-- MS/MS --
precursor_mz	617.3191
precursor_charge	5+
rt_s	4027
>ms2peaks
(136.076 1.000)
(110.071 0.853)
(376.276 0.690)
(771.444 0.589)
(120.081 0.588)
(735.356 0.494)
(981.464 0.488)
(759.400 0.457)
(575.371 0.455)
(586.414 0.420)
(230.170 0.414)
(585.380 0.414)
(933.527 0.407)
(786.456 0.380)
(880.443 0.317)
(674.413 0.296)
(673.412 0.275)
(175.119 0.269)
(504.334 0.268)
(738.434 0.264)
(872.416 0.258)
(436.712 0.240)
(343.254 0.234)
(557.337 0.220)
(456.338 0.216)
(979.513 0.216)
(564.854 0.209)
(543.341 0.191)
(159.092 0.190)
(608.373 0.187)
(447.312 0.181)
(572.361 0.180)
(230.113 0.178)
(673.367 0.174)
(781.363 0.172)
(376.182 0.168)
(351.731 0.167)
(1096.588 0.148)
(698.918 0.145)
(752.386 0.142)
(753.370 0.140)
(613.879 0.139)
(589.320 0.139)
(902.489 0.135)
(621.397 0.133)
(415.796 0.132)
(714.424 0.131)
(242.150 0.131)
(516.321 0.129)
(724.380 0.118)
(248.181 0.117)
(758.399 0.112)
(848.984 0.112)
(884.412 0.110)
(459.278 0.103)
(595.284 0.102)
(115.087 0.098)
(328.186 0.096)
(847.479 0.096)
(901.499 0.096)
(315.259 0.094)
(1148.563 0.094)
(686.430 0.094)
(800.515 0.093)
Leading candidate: [TMT6plex]-ILEEGMAASPEHIDVIYLHGYGWPR [0.90]
Mods: a TMT 6/10/11-plex tag on the N-terminus; Elemental formula: C139[13C]4H213N34[15N]O39S; Mass error: +0.2 ppm; Share of listed intensity explained: 38%; Backbone bonds with an ion: 10 of 24; Protein match: Peroxisomal bifunctional enzyme (Ehhadh, Q9DBM2); Protein positions: 629-653; Species: Mus musculus; Stretches of unproven order: A7-I16, Y17-L18, G20-P24
Explained peaks: {"136.076": "immonium Y", "110.071": "immonium H", "771.444": "b5", "735.356": "y6", "230.170": "whole tag", "585.380": "b3", "175.119": "y1", "872.416": "y7", "436.712": "y7^2", "343.254": "b1", "456.338": "b2", "159.092": "immonium W", "230.113": "internal AAS", "902.489": "b6", "714.424": "b4", "328.186": "internal IDV", "315.259": "a1", "1148.563": "y9", "686.430": "a4"}

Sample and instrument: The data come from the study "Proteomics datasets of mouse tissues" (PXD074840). Species of origin: Mus musculus. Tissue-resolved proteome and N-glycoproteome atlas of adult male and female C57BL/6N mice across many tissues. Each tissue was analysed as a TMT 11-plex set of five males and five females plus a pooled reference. Experimental condition: strain: C57BL/6N; sex: male and female mixed in TMT set. Peptides were produced with trypsin as the protease. MS instrument: Orbitrap Exploris 240 | fragmentation: HCD.